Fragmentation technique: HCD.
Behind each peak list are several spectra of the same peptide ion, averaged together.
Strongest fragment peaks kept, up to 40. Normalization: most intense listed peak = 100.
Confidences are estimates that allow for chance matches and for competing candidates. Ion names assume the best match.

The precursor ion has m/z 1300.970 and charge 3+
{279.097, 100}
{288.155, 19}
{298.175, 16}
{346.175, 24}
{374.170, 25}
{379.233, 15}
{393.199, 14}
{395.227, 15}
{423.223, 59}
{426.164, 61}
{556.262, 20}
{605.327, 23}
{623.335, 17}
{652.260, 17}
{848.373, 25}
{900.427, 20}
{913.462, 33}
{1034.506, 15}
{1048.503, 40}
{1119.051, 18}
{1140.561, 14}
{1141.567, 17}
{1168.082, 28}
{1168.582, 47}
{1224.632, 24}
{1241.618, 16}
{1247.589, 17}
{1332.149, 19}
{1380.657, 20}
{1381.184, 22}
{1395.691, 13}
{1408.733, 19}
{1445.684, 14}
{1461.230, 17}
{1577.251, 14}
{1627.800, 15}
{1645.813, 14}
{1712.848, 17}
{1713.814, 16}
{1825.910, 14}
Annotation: b2 279.097 | y3-H2O 288.155 | internal-PVT 298.175 | internal-TFP 346.175 | internal-FPE 374.170 | y4 393.199 | internal-PEPV 423.223 | b3 426.164 | y5 556.262 | internal-PEPVTV 623.335 | b5 652.260 | b7 848.373 | y9 900.427 | b9 1048.503 | y11 1141.567 | y25-H2O 2+ 1224.632 | b26 2+ 1380.657 | y14 1408.733
Match: DYFPEPVTVSWNSGALTSGVHTFPAVLQSSGLYSLSS (prob. 0.90)
Chemical formula: C178H262N42O57; Intensity explained: 56%; Residues the ladder does not order: D1-Y2, P4-E5, P6-V7, T8-V9, S10-F23, P24-V26, L27-Q28, S29-L32, S34-S37